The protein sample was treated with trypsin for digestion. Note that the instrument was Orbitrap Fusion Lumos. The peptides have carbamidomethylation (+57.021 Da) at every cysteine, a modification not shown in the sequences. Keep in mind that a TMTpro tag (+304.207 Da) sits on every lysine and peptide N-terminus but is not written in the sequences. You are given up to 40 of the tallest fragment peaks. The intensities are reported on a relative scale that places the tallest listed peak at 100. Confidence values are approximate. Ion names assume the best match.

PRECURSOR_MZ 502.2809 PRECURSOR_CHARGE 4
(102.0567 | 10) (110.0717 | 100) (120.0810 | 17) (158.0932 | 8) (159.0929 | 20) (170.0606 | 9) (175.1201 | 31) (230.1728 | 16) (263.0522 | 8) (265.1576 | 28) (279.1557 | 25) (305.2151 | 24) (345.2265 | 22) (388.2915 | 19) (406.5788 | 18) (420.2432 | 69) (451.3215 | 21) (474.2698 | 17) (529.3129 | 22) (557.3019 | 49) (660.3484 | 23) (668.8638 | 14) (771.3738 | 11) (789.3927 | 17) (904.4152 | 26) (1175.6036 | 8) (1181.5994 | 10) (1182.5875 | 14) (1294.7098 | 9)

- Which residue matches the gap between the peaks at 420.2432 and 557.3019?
  It works out to 137.0587, which fits histidine (H) (residue mass 137.0589).

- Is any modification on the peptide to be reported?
  No reportable modification.

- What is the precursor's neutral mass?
  A neutral mass of 2005.094 Da follows from (m/z − 1.00728) × 4.

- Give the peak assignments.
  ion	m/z
y1 +R	175.12
y3 +GL	345.23
y4 +E	474.27
y5 +W	660.35
y6 +E	789.39
y7 +D	904.42
y8(2+) +K	668.86
b1 +D	420.24
b2 +H	557.30
b2(2+)	279.16
b5(3+) +IKD	406.58
y1-NH3	158.09
y6-H2O	771.37
a2	529.31
immonium E	102.06
immonium H	110.07
immonium W	159.09
tag ion	305.22

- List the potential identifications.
  DHIKDEWEGLR (99%)

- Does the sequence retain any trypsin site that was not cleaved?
  Yes: after K4 (1 in all).

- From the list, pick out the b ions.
  b1, b2 and b5.